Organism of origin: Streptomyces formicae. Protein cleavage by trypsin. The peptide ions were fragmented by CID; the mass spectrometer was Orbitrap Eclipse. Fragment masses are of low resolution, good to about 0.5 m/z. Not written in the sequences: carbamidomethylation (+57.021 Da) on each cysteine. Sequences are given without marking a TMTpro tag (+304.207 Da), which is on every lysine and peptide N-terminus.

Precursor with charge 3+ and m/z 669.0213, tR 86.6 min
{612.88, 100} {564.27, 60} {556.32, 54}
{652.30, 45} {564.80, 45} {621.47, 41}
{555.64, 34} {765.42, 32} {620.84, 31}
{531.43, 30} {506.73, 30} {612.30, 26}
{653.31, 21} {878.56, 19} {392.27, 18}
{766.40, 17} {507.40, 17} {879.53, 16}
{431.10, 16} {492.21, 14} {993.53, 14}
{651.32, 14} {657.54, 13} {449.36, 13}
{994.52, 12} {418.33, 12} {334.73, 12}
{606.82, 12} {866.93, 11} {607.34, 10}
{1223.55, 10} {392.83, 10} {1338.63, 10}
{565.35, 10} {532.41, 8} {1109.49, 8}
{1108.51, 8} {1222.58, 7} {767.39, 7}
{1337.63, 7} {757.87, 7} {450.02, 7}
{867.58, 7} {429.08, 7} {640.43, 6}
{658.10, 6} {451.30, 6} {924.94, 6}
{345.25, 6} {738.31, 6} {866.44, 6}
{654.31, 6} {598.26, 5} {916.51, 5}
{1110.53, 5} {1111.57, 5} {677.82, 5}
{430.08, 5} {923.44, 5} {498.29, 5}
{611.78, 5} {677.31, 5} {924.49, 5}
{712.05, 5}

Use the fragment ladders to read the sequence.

With m/z 669.0213 and charge 3+, the precursor has a neutral mass of 2004.042 Da.

Here is the y series, read from the C-terminus and starting from water plus a proton (19.018):
y? 345.25: +326.23 = a mass that would fit Y + Y
y? 492.21: +146.96 = F
y? 652.30: +160.09 = C(+57.02)
y? 765.42: +113.12 = L/I
y? 878.56: +113.14 = L/I
y? 993.53: +114.97 = D
y? 1108.51: +114.98 = D
y? 1222.58: +114.07 = N
y? 1337.63: +115.05 = D
Mass difference, last y ion to MH+: 667.42 = a gap, not read here

Start at 1.007 (a proton) and follow the b series from the N-terminus:
b1 418.33: +417.32 = L/I with the terminal +304.21
b2 531.43: +113.10 = L/I

From b 531.43, y 1337.63 and the neutral mass: 137.00 = H

What the steps support is LLHDNDDLLCF[326.23]; they leave the rest open. Each L may be isoleucine.

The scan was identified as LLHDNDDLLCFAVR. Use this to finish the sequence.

AVR accounts for the 326.23 gap (calc. 326.207).
Calculated mass 2004.042 Da; observed 2004.042 Da.

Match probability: 99%
Marked peaks: 564.27 [b7^2+], 652.30 [y5], 765.42 [y6], 620.84 [b8^2+], 531.43 [b2], 506.73 [b6^2+], 653.31 [y5 isotope], 878.56 [y7], 392.27 [b4^2+], 766.40 [y6 isotope], 492.21 [y4], 993.53 [y8], 449.36 [b5^2+], 418.33 [b1], 334.73 [b3^2+], 866.93 [b12^2+], 532.41 [b2 isotope], 1108.51 [y9], 1222.58 [y10], 1337.63 [y11], 757.87 [b10^2+], 640.43 [a3], 345.25 [y3], 738.31 [y12^2+], 677.31 [b9^2+]